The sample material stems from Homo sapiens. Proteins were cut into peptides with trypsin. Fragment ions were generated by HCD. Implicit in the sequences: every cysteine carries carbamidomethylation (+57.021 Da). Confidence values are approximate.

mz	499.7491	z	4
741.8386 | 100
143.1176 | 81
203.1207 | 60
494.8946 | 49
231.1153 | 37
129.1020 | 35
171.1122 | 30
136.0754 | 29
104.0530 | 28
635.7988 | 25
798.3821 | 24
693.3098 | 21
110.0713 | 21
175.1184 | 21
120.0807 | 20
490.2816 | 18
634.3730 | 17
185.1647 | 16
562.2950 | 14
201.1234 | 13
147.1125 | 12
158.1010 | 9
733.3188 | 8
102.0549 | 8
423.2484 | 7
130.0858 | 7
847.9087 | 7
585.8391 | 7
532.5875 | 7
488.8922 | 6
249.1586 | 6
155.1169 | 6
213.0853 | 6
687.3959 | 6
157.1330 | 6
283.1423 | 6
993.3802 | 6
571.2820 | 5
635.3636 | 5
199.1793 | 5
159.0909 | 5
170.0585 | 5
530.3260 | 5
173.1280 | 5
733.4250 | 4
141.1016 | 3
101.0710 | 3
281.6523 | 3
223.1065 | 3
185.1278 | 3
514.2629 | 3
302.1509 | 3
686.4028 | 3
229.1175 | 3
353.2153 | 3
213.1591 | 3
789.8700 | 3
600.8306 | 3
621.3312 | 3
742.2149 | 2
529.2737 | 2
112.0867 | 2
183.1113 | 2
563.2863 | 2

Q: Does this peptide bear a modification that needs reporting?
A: No.

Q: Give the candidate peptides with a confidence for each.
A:
* AVMVLPDENHREDALMR	99%

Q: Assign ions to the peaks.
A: imm E at 102.0549, imm M at 104.0530, imm H at 110.0713, imm R-NH3 at 112.0867, a2 at 143.1176, internal-AL-CO at 157.1330, b2 at 171.1122, y1 at 175.1184, internal-AL at 185.1278, internal-VL-CO at 185.1647, internal-VM-CO at 203.1207, internal-PD at 213.0853, internal-VL at 213.1591, internal-VM at 231.1153, b3 at 302.1509, y4 at 490.2816, y12+++ at 494.8946, y8++ at 514.2629, y13+++ at 532.5875, y9++ at 571.2820, y10++ at 635.7988, y11++ at 693.3098, y12-NH3++ at 733.3188, y12++ at 741.8386, y13-NH3++ at 789.8700, y13++ at 798.3821, y14++ at 847.9087

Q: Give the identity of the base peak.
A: mz=741.8386; ion=y12++; description=the last 12 residues (PDENHREDALMR), charge 2+

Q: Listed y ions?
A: y1, y4, y8, y9, y10, y11, y12, y13 and y14.